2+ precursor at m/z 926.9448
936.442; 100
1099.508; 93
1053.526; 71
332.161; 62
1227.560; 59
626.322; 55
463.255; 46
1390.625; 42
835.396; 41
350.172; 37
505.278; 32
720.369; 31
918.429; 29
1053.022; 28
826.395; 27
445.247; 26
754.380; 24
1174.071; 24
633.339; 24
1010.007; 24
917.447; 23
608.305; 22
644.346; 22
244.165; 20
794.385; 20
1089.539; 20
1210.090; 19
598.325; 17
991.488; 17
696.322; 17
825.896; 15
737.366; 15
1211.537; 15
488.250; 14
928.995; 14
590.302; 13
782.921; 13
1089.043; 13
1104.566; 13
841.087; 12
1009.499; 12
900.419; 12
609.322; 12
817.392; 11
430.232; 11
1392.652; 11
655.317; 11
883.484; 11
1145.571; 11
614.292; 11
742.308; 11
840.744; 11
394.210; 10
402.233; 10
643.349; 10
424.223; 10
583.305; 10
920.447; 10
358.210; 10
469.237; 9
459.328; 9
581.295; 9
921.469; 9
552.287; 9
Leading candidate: TTFLYQYTDSQFNPK
Match confidence: near certain, 99%
Precursor mass error: +3.8 ppm
Explained intensity: 62%
Backbone bonds with an ion: 12 of 14
Stretches of unproven order: P14-K15
Identified fragments:
244.165: y2
332.161: b3-H2O
350.172: b3
358.210: y3
424.223: internal FLY
445.247: b4-H2O
463.255: b4
488.250: y4-NH3
505.278: y4
552.287: internal FLYQ
598.325: a5
608.305: b5-H2O
614.292: y10²⁺
626.322: b5
633.339: y5
720.369: y6
754.380: b6
817.392: y7-H2O
825.896: y13²⁺
826.395: y13²⁺ 13C
835.396: y7
900.419: b7-NH3
917.447: b7
918.429: p-NH3²⁺
936.442: y8
1099.508: y9
1227.560: y10
1390.625: y11

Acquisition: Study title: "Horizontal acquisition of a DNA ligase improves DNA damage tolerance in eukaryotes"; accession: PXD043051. The sample comes from Adineta vaga. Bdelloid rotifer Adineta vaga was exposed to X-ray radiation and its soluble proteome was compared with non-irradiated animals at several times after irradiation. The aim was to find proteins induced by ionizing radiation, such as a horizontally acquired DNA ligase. Experimental condition: material: whole animal soluble protein extract. Digested with trypsin. Mass spectrometer: timsTOF Pro.